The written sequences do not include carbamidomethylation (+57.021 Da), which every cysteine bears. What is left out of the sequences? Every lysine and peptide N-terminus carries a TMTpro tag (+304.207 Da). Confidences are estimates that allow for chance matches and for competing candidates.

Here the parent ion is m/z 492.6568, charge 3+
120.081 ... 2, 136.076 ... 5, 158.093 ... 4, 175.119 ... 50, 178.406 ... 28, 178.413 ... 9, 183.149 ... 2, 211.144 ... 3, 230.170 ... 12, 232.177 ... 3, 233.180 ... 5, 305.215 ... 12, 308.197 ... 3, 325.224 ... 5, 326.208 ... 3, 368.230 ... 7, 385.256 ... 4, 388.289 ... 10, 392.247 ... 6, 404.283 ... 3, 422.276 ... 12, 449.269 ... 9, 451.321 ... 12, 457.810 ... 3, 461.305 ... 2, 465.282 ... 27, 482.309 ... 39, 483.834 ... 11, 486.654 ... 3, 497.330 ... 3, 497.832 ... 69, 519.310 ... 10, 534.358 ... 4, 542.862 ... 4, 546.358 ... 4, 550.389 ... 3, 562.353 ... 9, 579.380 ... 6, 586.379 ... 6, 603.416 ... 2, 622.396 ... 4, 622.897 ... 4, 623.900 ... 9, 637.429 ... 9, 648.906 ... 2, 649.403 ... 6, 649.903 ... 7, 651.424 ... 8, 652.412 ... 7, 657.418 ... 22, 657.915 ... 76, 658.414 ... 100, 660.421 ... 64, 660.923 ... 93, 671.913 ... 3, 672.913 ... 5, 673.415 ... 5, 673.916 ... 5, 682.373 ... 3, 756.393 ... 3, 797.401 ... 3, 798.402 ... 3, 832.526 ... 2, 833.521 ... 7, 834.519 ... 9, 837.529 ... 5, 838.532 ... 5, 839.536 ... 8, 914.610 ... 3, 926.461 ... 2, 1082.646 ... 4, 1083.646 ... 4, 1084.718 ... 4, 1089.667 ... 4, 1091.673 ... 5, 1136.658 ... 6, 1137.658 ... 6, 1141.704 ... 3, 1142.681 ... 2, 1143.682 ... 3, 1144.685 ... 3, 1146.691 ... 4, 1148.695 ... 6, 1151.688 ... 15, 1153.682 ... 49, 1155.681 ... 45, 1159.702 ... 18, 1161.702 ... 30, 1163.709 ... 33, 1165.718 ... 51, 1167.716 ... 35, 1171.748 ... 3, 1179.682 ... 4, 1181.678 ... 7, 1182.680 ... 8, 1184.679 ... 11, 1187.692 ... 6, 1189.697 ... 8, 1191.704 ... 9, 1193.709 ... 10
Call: SGLKPPLR, probability 0.99
Calculated mass: 1474.9481 Da
Matched intensity: 21%
Bonds covered: 6 of 7
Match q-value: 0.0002
Observed mass: 1474.949 Da
Residues whose order the peaks leave open: P6-L7
Explained peaks:
mz,ion
175.119,y1
385.256,y3
482.309,y4
914.610,y5
457.810,y5^2
1084.718,y7
542.862,y7^2
392.247,b1
449.269,b2
562.353,b3
497.832,b4^2
546.358,b5^2
651.424,b7^2
158.093,y1-17
368.230,y3-17
465.282,y4-17
534.358,a3
486.654,parent-18^3
308.197,PPL internal
603.416,GLK internal
305.215,tag ion

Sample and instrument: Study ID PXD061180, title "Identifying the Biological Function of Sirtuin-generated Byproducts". organism=Homo sapiens. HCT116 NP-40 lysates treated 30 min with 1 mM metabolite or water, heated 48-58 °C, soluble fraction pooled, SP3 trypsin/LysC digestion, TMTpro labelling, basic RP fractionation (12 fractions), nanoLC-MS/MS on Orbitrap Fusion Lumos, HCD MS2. The sample: strain: HCT116; material: cell lysate; extract: soluble fraction after 48-58 °C heat gradient; multiplexed treatments: water control, O-acetyl-ADP-ribose, ADP-ribose, nicotinamide, NAD, AMP (1 mM each). Proteins were subjected to digestion with trypsin. MS instrument: Orbitrap Fusion Lumos | fragmentation: HCD.